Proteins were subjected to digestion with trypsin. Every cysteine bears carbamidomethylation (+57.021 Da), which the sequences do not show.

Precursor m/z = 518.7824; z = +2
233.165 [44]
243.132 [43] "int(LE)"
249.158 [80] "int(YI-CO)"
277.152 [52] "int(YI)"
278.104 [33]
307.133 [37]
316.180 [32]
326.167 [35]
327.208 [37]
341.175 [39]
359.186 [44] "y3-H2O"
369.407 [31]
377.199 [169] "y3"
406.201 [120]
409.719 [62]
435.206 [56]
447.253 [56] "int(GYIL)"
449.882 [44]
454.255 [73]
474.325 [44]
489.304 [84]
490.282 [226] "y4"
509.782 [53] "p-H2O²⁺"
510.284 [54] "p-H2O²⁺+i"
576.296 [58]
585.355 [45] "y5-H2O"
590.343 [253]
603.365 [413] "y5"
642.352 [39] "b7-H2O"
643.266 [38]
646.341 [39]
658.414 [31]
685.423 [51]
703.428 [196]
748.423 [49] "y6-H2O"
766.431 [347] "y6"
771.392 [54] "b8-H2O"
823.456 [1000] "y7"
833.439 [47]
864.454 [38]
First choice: GGVGYILETK
ID confidence: confident, 99%
Modifications: none
Chemical formula: C47H77N11O15
Mass error: -9.5 ppm
Intensity explained: 64%
Bond coverage: 5 of 9
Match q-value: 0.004
Observed mass: 1035.550 Da
Order taken from the database: G1-V3, E8-K10